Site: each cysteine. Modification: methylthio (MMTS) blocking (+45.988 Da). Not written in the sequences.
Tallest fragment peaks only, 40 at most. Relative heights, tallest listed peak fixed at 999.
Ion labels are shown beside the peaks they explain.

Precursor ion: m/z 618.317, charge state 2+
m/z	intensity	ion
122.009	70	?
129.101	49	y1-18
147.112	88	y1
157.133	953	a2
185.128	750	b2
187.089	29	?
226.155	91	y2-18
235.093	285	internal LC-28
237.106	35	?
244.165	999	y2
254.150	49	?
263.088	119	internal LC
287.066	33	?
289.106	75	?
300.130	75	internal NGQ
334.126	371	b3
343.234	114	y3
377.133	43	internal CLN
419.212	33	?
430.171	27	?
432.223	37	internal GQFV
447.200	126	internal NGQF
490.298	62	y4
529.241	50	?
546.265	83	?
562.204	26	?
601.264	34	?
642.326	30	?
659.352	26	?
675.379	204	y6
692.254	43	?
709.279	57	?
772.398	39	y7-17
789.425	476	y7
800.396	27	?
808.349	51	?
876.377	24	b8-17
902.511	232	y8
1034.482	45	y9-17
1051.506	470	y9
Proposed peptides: {"ALCLNGQFVPK": "99%"}
Modifications: only the fixed ones
Monoisotopic mass: 1234.6202 Da
Backbone bonds with an ion: 8 of 10
Source protein: Sushi domain-containing protein (HPBE_LOCUS13571, A0A183FY74)
Organism: Heligmosomoides polygyrus
Observed mass: 1234.619 Da
Termini: one end was not made by the enzyme
Residues whose order the peaks leave open: A1-L2, G6-Q7

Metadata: Biological source: Heligmosomoides polygyrus bakeri. The protease here was trypsin. The mass spectrometer used for acquisition was LTQ Orbitrap Elite.